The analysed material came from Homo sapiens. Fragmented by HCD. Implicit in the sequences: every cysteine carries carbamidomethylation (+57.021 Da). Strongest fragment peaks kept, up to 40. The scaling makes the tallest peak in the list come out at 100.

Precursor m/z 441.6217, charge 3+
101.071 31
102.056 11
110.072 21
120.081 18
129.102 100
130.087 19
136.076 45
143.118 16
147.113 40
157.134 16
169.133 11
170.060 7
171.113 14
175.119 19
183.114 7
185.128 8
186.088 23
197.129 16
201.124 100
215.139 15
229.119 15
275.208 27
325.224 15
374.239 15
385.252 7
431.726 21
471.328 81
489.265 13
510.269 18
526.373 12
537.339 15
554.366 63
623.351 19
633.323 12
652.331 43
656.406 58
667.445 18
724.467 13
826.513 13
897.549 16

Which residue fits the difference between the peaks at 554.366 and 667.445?
gap=113.079; residue=leucine or isoleucine (L/I); residue mass=113.084

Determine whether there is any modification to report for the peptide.
No, none to report.

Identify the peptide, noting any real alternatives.
- KLALAGIGQPVKK | 99%

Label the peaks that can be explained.
129.102: y(1)-18
471.328: y(4)
554.366: b(6)
656.406: y(6)
147.113: y(1)
101.071: imm Q
275.208: y(2)
130.087: y(1)-17
667.445: b(7)
897.549: y(9)
325.224: b(7)-18^2
537.339: b(6)-17
826.513: y(8)
724.467: b(8)
526.373: a(6)
385.252: y(7)^2

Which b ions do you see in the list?
b6, b7 and b8.

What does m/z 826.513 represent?
m/z 826.513 is assigned as y(8), that is, the last 8 residues (GIGQPVKK), charge 1+.

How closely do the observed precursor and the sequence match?
We calculate m/z 441.6221, so the error is -1.0 ppm.

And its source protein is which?
Targeting protein for Xklp2 (TPX2, Q9ULW0), residues 237 to 249.